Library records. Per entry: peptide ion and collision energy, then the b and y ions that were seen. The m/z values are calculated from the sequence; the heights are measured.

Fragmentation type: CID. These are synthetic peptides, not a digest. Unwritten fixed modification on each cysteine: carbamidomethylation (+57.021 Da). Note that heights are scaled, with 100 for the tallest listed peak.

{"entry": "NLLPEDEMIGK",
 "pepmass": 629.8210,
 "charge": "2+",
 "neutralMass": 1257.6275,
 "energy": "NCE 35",
 "mz_values": [204.134, 228.134, 289.154, 317.218, 341.218, 411.189, 438.271, 448.259, 459.715, 516.258, 567.314, 572.800, 577.301, 682.341, 692.328, 811.383, 821.371, 918.424, 942.424, 1031.508, 1055.508, 1112.529, 1144.592],
 "intensity_values": [1, 7, 1, 1, 34, 1, 1, 1, 3, 10, 1, 1, 1, 1, 1, 1, 1, 100, 1, 19, 2, 1, 1],
 "annotation": ["y2", "b2", "y5 2+", "y3", "b3", "y7 2+", "b4", "y4", "y8 2+", "y9 2+", "b5", "y10 2+", "y5", "b6", "y6", "b7", "y7", "y8", "b8", "y9", "b9", "b10", "y10"]}

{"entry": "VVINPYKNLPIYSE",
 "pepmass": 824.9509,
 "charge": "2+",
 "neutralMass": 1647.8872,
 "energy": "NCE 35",
 "mz_values": [235.092, 312.228, 398.156, 426.271, 482.261, 511.240, 521.308, 523.324, 563.793, 569.835, 608.293, 612.319, 626.377, 669.340, 686.387, 707.908, 721.377, 725.882, 751.424, 775.417, 814.482, 835.420, 928.525, 963.515, 1041.609, 1126.578, 1138.662, 1223.631, 1251.746, 1337.674, 1414.809, 1450.758, 1501.841],
 "intensity_values": [2, 3, 25, 8, 1, 1, 2, 1, 1, 15, 79, 10, 25, 12, 4, 56, 4, 13, 39, 1, 2, 1, 5, 3, 100, 2, 2, 21, 63, 7, 10, 1, 1],
 "annotation": ["y2", "b3", "y3", "b4", "y8 2+", "y4", "b9 2+", "b5", "y9 2+", "b10 2+", "y5", "y10 2+", "b11 2+", "y11 2+", "b6", "b12 2+", "y6", "y12 2+", "b13 2+", "y13 2+", "b7", "y7", "b8", "y8", "b9", "y9", "b10", "y10", "b11", "y11", "b12", "y12", "b13"]}

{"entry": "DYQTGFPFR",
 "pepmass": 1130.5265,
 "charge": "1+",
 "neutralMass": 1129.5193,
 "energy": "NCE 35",
 "mz_values": [407.156, 419.240, 508.204, 565.225, 566.309, 623.330, 712.294, 724.378, 809.346, 852.436, 956.415, 1015.500],
 "intensity_values": [1, 2, 1, 1, 2, 3, 1, 2, 1, 1, 1, 100],
 "annotation": ["b3", "y3", "b4", "b5", "y4", "y5", "b6", "y6", "b7", "y7", "b8", "y8"]}

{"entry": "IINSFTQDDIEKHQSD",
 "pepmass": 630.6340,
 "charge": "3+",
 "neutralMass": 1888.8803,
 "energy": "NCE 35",
 "mz_values": [221.077, 227.175, 307.648, 341.218, 349.135, 372.170, 428.250, 428.712, 486.194, 486.225, 543.739, 575.319, 607.768, 614.289, 658.292, 676.366, 702.854, 731.826, 743.332, 771.383, 775.342, 804.425, 832.363, 835.413, 856.416, 888.905, 919.452, 971.443, 1034.479, 1086.470, 1147.563, 1315.576, 1541.759],
 "intensity_values": [1, 4, 1, 1, 1, 1, 1, 1, 1, 1, 1, 1, 1, 1, 4, 1, 1, 5, 1, 1, 11, 1, 100, 1, 1, 6, 1, 1, 1, 1, 1, 1, 1],
 "annotation": ["y2", "b2", "y5 2+", "b3", "y3", "y6 2+", "b4", "y7 2+", "y4", "y8 2+", "y9 2+", "b5", "y10 2+", "y5", "y11 2+", "b6", "b12 2+", "y12 2+", "y6", "b13 2+", "y13 2+", "b7", "y14 2+", "b14 2+", "y7", "y15 2+", "b8", "y8", "b9", "y9", "b10", "y11", "b13"]}

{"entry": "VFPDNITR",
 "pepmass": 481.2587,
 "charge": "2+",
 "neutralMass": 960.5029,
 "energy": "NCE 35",
 "mz_values": [175.119, 247.144, 276.167, 309.664, 344.197, 358.190, 389.251, 431.725, 459.224, 503.294, 573.267, 618.321, 686.351, 715.373, 787.398, 862.442],
 "intensity_values": [1, 28, 1, 1, 1, 100, 1, 4, 6, 1, 1, 2, 1, 90, 1, 1],
 "annotation": ["y1", "b2", "y2", "y5 2+", "b3", "y6 2+", "y3", "y7 2+", "b4", "y4", "b5", "y5", "b6", "y6", "b7", "y7"]}

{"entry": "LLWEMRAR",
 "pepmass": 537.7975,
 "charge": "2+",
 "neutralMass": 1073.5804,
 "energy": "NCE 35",
 "mz_values": [175.119, 227.175, 246.156, 267.152, 331.674, 402.257, 413.255, 481.255, 533.298, 542.297, 662.340, 673.338, 829.439, 848.420, 900.476, 961.504],
 "intensity_values": [41, 10, 14, 14, 8, 6, 7, 39, 11, 4, 12, 7, 11, 22, 100, 2],
 "annotation": ["y1", "b2", "y2", "y4 2+", "y5 2+", "y3", "b3", "y7 2+", "y4", "b4", "y5", "b5", "b6", "y6", "b7", "y7"]}

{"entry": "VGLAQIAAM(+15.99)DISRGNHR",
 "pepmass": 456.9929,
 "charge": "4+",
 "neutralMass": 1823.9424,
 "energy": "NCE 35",
 "mz_values": [157.097, 175.119, 242.125, 270.181, 280.491, 312.178, 318.834, 320.175, 341.218, 363.691, 367.845, 391.524, 415.204, 420.233, 426.221, 452.898, 469.277, 477.747, 483.242, 495.584, 519.263, 551.265, 556.958, 575.965, 582.361, 586.783, 622.302, 639.343, 653.398, 678.844, 700.372, 724.435, 726.375, 742.873, 757.393, 778.392, 834.934, 839.459, 863.444, 871.471, 986.498],
 "intensity_values": [3, 2, 2, 2, 1, 1, 1, 2, 4, 6, 7, 20, 32, 8, 3, 1, 18, 20, 3, 4, 18, 33, 14, 43, 24, 100, 64, 2, 8, 15, 1, 3, 1, 4, 1, 1, 1, 1, 1, 1, 1],
 "annotation": ["b2", "y1", "y4 2+", "b3", "y7 3+", "y2", "y8 3+", "y5 2+", "b4", "y6 2+", "y9 3+", "y10 3+", "y11 3+", "y7 2+", "y3", "y12 3+", "b5", "y8 2+", "y4", "y13 3+", "y14 3+", "y9 2+", "y15 3+", "y16 3+", "b6", "y10 2+", "y11 2+", "y5", "b7", "y12 2+", "b14 2+", "b8", "y6", "y13 2+", "b15 2+", "y14 2+", "y15 2+", "y7", "y16 2+", "b9", "b10"]}

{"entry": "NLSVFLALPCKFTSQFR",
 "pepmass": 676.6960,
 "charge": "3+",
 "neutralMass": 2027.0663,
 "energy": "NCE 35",
 "mz_values": [228.134, 269.143, 315.166, 319.666, 322.187, 393.201, 414.235, 450.246, 457.248, 537.263, 537.278, 561.303, 585.790, 622.347, 638.326, 642.332, 677.850, 695.881, 734.392, 745.424, 746.405, 785.394, 789.921, 807.927, 853.950, 857.461, 858.508, 900.977, 913.489, 927.485, 955.561, 957.519, 1073.520, 1115.592, 1170.572, 1243.687],
 "intensity_values": [6, 1, 2, 1, 1, 1, 1, 2, 2, 5, 5, 2, 44, 2, 6, 22, 1, 2, 9, 5, 4, 3, 1, 32, 2, 26, 8, 100, 2, 1, 1, 5, 1, 1, 1, 1],
 "annotation": ["b2", "y4 2+", "b3", "y5 2+", "y2", "y6 2+", "b4", "y3", "y7 2+", "y8 2+", "y4", "b5", "y9 2+", "b11 2+", "y5", "y10 2+", "y11 2+", "b12 2+", "y12 2+", "b7", "b13 2+", "y6", "b14 2+", "y13 2+", "b15 2+", "y14 2+", "b8", "y15 2+", "y7", "b16 2+", "b9", "y16 2+", "y8", "b10", "y9", "b11"]}

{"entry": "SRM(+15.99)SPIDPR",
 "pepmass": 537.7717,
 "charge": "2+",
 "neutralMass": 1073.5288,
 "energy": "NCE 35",
 "mz_values": [175.119, 244.140, 272.172, 288.134, 299.171, 387.199, 391.176, 402.189, 416.205, 478.208, 494.256, 500.283, 575.261, 597.336, 684.367, 688.345, 803.372, 831.403, 900.424, 987.504],
 "intensity_values": [10, 7, 2, 1, 1, 3, 2, 100, 3, 3, 15, 5, 4, 1, 8, 1, 1, 8, 2, 1],
 "annotation": ["y1", "b2", "y2", "b5 2+", "y5 2+", "y3", "b3", "b7 2+", "y7 2+", "b4", "y8 2+", "y4", "b5", "y5", "y6", "b6", "b7", "y7", "b8", "y8"]}

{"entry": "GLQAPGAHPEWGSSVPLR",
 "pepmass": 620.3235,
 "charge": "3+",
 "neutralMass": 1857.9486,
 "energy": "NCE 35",
 "mz_values": [175.119, 193.132, 286.182, 288.203, 299.171, 329.698, 370.208, 385.256, 415.219, 451.248, 467.261, 479.741, 484.324, 524.283, 564.296, 571.356, 572.780, 595.320, 601.291, 632.825, 644.807, 658.388, 668.344, 688.323, 696.855, 715.410, 732.379, 737.857, 745.381, 780.900, 829.432, 842.926, 844.929, 901.471, 901.489, 958.474, 1030.532, 1127.584, 1144.553, 1201.575, 1288.607, 1375.639],
 "intensity_values": [1, 1, 1, 1, 14, 1, 16, 5, 1, 1, 1, 1, 1, 1, 80, 2, 2, 3, 10, 2, 2, 1, 1, 2, 4, 2, 1, 3, 78, 100, 1, 1, 36, 1, 1, 1, 1, 1, 1, 1, 1, 1],
 "annotation": ["y1", "y3 2+", "y5 2+", "y2", "b3", "y6 2+", "b4", "y3", "b9 2+", "y8 2+", "b5", "b10 2+", "y4", "b6", "y10 2+", "y5", "b11 2+", "b7", "b12 2+", "y11 2+", "b13 2+", "y6", "y12 2+", "b14 2+", "y13 2+", "y7", "b8", "b15 2+", "y14 2+", "y15 2+", "b9", "b17 2+", "y16 2+", "y17 2+", "y8", "b10", "y9", "y10", "b11", "b12", "b13", "b14"]}

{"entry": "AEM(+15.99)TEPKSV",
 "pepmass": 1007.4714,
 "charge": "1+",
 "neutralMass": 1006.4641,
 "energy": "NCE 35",
 "mz_values": [333.213, 348.122, 430.266, 449.170, 559.309, 578.213, 660.356, 675.265, 803.360, 807.392, 890.392, 936.434],
 "intensity_values": [2, 4, 100, 2, 4, 15, 6, 2, 3, 24, 29, 1],
 "annotation": ["y3", "b3", "y4", "b4", "y5", "b5", "y6", "b6", "b7", "y7", "b8", "y8"]}

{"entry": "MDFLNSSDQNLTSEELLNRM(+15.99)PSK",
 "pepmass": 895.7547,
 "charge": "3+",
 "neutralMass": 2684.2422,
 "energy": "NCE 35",
 "mz_values": [331.198, 394.143, 431.234, 478.233, 487.776, 507.227, 621.270, 634.334, 660.335, 708.302, 710.859, 748.377, 767.401, 795.334, 824.422, 861.461, 888.451, 910.361, 945.965, 974.545, 989.481, 1032.997, 1038.420, 1090.018, 1103.588, 1104.516, 1146.560, 1152.463, 1220.095, 1226.560, 1232.630, 1265.547, 1270.076, 1277.608, 1319.662, 1366.594, 1420.710, 1453.626, 1533.794, 1647.837, 1711.712, 1775.896, 1824.796],
 "intensity_values": [1, 12, 1, 1, 1, 5, 4, 1, 1, 2, 3, 1, 2, 1, 6, 1, 1, 1, 18, 1, 43, 58, 1, 100, 1, 1, 26, 1, 6, 1, 1, 1, 1, 4, 1, 1, 1, 1, 1, 1, 1, 1, 1],
 "annotation": ["y3", "b3", "y7 2+", "y4", "y8 2+", "b4", "b5", "y5", "y11 2+", "b6", "y12 2+", "y6", "y13 2+", "b7", "y14 2+", "y7", "y15 2+", "b8", "y16 2+", "y8", "y17 2+", "y18 2+", "b9", "y19 2+", "y9", "b19 2+", "y20 2+", "b10", "y21 2+", "b21 2+", "y10", "b11", "b22 2+", "y22 2+", "y11", "b12", "y12", "b13", "y13", "y14", "b15", "y15", "b16"]}

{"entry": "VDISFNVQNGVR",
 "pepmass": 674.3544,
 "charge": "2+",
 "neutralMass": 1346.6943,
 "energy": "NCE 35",
 "mz_values": [215.103, 274.187, 328.187, 331.209, 336.693, 393.714, 415.219, 445.252, 467.249, 510.765, 562.287, 567.307, 573.310, 624.820, 775.398, 786.422, 903.457, 933.490, 1017.500, 1020.522, 1074.521, 1133.606, 1173.590, 1248.633],
 "intensity_values": [3, 4, 10, 19, 1, 1, 14, 46, 4, 8, 18, 78, 100, 13, 33, 99, 23, 58, 12, 83, 4, 6, 21, 1],
 "annotation": ["b2", "y2", "b3", "y3", "y6 2+", "y7 2+", "b4", "y4", "y8 2+", "y9 2+", "b5", "y10 2+", "y5", "y11 2+", "b7", "y7", "b8", "y8", "b9", "y9", "b10", "y10", "b11", "y11"]}

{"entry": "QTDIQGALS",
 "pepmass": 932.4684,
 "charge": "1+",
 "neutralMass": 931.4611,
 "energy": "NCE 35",
 "mz_values": [345.140, 347.193, 458.225, 475.251, 586.283, 588.335, 643.305, 703.362, 714.342, 804.410, 827.426],
 "intensity_values": [1, 1, 5, 9, 17, 2, 3, 2, 35, 1, 100],
 "annotation": ["b3", "y4", "b4", "y5", "b5", "y6", "b6", "y7", "b7", "y8", "b8"]}